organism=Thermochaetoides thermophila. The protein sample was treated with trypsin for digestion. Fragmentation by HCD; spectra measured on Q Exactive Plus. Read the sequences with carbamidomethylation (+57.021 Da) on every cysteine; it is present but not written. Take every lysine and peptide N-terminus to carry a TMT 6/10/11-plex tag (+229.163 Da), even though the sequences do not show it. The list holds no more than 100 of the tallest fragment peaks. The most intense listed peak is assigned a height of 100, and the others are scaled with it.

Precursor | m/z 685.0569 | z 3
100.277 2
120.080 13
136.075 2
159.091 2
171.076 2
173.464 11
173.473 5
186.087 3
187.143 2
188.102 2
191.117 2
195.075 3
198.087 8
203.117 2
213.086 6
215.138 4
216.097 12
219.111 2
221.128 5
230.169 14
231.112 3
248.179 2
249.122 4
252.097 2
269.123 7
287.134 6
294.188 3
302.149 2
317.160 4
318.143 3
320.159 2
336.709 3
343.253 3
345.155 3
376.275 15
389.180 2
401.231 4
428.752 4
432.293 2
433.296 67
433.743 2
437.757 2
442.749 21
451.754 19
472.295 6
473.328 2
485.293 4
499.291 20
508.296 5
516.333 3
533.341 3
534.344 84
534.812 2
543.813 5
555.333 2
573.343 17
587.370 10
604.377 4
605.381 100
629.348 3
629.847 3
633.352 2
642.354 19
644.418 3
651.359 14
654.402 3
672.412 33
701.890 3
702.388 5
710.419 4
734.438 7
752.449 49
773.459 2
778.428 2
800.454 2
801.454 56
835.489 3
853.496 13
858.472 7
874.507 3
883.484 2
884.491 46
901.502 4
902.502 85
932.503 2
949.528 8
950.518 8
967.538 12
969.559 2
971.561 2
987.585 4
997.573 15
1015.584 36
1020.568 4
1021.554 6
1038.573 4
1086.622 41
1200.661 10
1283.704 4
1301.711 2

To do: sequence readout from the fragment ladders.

The precursor's neutral mass is 2052.149 Da, given m/z 685.0569 and charge 3+.

y ions read from the C-terminal end; the starting point is water plus a proton (19.018):
y1 376.275: +357.257 = K(+229.16)
y2 433.296: +57.021 = G
y3 534.344: +101.048 = T
y4 605.381: +71.037 = A
y5 752.449: +147.068 = F
y6 853.496: +101.047 = T
y7 967.538: +114.042 = N
y8 1038.573: +71.035 = A
What remains between the final y ion and the whole peptide (MH+)? 1014.58 = an unassigned stretch

Here is the b series, read from the N-terminus and starting from a proton (1.007):
b1 343.253: +342.246 = L/I with the terminal +229.16
b2 472.295: +129.042 = E
b3 573.343: +101.048 = T
b4 672.412: +99.069 = V
b5 801.454: +129.042 = E
b6 902.502: +101.048 = T
b7 1015.584: +113.082 = L/I
b8 1086.622: +71.038 = A
b9 1200.661: +114.039 = N
b10 1301.711: +101.050 = T

LETVETLANTFATGK is the matched peptide, and its calculated mass is 2052.151 Da. The mass differences alone cannot distinguish L from I.

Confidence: firm, 99%
Fragment ions:
605.38: y4
902.50: b6
534.34: y3
433.30: y2
801.45: b5
752.45: y5
884.49: b6-H2O
1086.62: b8
1015.58: b7
672.41: b4
573.34: b3
997.57: b7-H2O
376.28: y1
230.17: cleaved tag
120.08: immonium F
853.50: y6
216.10: int. NT
967.54: y7
587.37: y4-H2O
1200.66: b9
950.52: y7-NH3
198.09: int. NT-H2O
949.53: y7-H2O
269.12: int. ANT-H2O
734.44: y5-H2O
472.30: b2
287.13: int. ANT
1021.55: y8-NH3
221.13: int. TF-CO
1283.70: b10-H2O
249.12: int. TF
1038.57: y8
987.59: a7
1020.57: y8-H2O
215.14: int. TL
874.51: a6
294.19: y4-H2O++
516.33: y3-H2O
654.40: b4-H2O
835.49: y6-H2O
231.11: int. TF-H2O
186.09: int. AN
644.42: a4
343.25: b1
773.46: a5
219.11: int. FA
187.14: int. TL-CO
191.12: int. FA-CO
188.10: int. NT-CO
320.16: int. TFA
1301.71: b10
555.33: b3-H2O
302.15: int. TFA-H2O